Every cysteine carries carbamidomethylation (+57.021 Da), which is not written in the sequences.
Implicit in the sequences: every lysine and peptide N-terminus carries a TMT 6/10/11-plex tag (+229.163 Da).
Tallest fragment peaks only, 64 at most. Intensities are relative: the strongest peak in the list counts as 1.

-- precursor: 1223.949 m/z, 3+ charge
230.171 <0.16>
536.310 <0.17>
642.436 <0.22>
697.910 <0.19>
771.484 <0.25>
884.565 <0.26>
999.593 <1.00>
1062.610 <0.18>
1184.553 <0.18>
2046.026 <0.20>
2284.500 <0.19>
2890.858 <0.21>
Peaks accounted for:
- y2, 536.310
- y8, 1184.553
- b4, 642.436
- b5, 771.484
- b6, 884.565
- b7, 999.593
- intact tag, 230.171
Peptide candidates:
1) VIVTEIDPINALQAAMEGYEVTTMDEACK (prob. 0.60)
2) something unlisted (prob. 0.40)
Measured neutral mass: 3668.825 Da

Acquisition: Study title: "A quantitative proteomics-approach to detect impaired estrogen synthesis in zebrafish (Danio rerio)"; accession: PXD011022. The specimen is from Danio rerio. Experimental condition: material: testis; time: 21 days exposure. The protein sample was treated with trypsin for digestion. The mass spectrometer used for acquisition was Q Exactive.